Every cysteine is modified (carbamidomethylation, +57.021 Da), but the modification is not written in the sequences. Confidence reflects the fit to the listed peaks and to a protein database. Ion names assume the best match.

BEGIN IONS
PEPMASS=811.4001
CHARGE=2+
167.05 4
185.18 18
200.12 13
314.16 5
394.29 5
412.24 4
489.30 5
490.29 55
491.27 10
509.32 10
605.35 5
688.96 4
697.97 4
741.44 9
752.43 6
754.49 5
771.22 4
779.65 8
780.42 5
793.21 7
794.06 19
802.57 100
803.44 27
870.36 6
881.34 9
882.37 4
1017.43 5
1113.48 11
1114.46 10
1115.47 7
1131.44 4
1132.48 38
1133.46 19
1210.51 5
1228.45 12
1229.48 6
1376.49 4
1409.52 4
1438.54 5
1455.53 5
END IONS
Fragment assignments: {"185.18": "y1 +R[Label:13C(6)15N(4)]", "490.29": "y4 +SAF", "741.44": "y6 +K[Label:13C(6)15N(2)]D", "870.36": "y7 +E", "1113.48": "y9 +NE", "1228.45": "y10 +D", "697.97": "y11++ +R[Label:13C(6)15N(4)]", "754.49": "y12++ +I", "394.29": "b3 +NIR[Label:13C(6)15N(4)]", "509.32": "b4 +D", "752.43": "b6 +NE", "881.34": "b7 +E", "1017.43": "b8 +K[Label:13C(6)15N(2)]", "1132.48": "b9 +D", "167.05": "y1-H2O", "314.16": "y2-H2O", "1210.51": "y10-H2O", "1376.49": "y11-H2O", "688.96": "y11-H2O++", "200.12": "a2", "802.57": "precursor-H2O++", "882.37": "b7 M+1", "1133.46": "b9 M+1", "1229.48": "y10 M+1"}
Assignment: NIR[Label:13C(6)15N(4)]DNEEK[Label:13C(6)15N(2)]DSAFR[Label:13C(6)15N(4)] (99%)
Order taken from the database: N5-E6, S10-F12

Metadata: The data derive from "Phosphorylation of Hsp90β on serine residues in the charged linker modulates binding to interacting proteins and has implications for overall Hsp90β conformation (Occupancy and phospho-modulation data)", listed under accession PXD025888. Biological source: Homo sapiens. The instrument used was Orbitrap Fusion. Fragments were measured at unit resolution, so match them within 0.5 m/z.